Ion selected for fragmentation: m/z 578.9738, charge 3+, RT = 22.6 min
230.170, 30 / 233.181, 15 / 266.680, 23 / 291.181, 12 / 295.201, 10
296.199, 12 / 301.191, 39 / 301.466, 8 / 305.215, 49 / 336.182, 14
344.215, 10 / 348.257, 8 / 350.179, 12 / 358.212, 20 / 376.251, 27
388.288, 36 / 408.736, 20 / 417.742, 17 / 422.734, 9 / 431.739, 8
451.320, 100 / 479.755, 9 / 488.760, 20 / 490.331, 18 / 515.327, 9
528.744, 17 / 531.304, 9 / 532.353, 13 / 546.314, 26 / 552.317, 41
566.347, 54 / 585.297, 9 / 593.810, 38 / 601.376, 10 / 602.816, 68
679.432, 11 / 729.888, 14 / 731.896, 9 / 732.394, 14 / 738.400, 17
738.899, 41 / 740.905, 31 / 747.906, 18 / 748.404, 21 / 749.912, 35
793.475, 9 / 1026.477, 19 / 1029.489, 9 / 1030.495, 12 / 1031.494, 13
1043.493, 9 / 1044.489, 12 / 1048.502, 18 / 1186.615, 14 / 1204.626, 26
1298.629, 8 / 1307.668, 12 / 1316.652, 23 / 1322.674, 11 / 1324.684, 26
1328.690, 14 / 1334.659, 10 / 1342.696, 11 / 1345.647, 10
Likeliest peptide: [TMTpro]-ARS[Phospho]NENLDK[TMTpro] - almost certain, 99%
PTMs: a TMTpro tag on the N-terminus, phosphorylation on S3 and a TMTpro tag on K9
Molecular formula: C57[13C]14H122N17[15N]4O26P
Mass error: +2.1 ppm
Bonds covered: 7 of 8
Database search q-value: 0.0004
Taxon: Mus musculus
Neutral mass: 1733.900 Da
Assignments: y1 at 451.320, y2 at 566.347, y3 at 679.432, y4 at 793.475, b1 at 376.251, b2 at 532.353, b2^2 at 266.680, b3^2 at 350.179, b6^2 at 528.744, b2-17 at 515.327, b3-98 at 601.376, b3-98^2 at 301.191, b4-98^2 at 358.212, b5-98^2 at 422.734, b6-98^2 at 479.755, b8-98 at 1186.615, b8-98^2 at 593.810, a1 at 348.257, precursor-98^3 at 546.314, intact tag at 305.215

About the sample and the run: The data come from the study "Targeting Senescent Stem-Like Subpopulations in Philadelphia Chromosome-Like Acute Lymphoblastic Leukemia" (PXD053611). The sample was obtained from Mus musculus. Digestion enzyme: trypsin. Note that the data were acquired on Q Exactive HF with HCD fragmentation.